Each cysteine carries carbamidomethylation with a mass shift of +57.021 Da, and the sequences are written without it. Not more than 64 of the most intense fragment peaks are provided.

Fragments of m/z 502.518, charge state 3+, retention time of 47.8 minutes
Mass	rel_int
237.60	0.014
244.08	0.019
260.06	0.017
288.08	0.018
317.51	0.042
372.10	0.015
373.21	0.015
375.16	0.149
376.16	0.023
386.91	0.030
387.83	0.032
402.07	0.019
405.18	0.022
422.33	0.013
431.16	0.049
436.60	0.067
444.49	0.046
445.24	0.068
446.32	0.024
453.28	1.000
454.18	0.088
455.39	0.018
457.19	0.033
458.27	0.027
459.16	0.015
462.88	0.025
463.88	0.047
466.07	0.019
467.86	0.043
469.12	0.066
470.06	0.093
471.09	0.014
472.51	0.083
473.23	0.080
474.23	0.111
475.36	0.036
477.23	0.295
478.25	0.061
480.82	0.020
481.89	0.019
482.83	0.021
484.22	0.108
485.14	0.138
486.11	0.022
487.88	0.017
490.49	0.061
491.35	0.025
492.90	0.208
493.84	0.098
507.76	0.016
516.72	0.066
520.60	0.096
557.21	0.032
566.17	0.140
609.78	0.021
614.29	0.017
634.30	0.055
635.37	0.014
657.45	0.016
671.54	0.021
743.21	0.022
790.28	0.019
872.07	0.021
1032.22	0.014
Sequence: GCS(ph)QDDECVSLR, 0.90
Modifications: phosphorylation on S3; Chemical formula: C53H89N18O27PS2; Monoisotopic mass: 1504.5324 Da; Intensity explained: 26%; Bond coverage: 5 of 11; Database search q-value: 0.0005; Precursor neutral mass: 1504.532 Da; Order taken from the database: G1-D6, L11-R12
Peak identities: y3 (375.16), y4 (474.23), y5 (634.30), b6 (743.21), b7 (872.07), b7^2 (436.60), b8^2 (516.72), b9^2 (566.17), b10^2 (609.78), y4-NH3 (457.19), b7-H3PO4^2 (387.83), b8-H3PO4^2 (467.86), b9-H2O^2 (557.21), a4 (485.14), precursor-H3PO4^3 (470.06), y3 iso1 (376.16), y4 iso1 (475.36), y5 iso1 (635.37)

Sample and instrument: The sample is from Mus musculus. The sample: material: hippocampus; time: 9 months of age; extract: TiO2-enriched phosphopeptides. The peptides result from digestion with trypsin. The fragmentation method was CID, and the measurements were made on LTQ Orbitrap Elite. The fragment scans are low resolution (about ±0.5 m/z).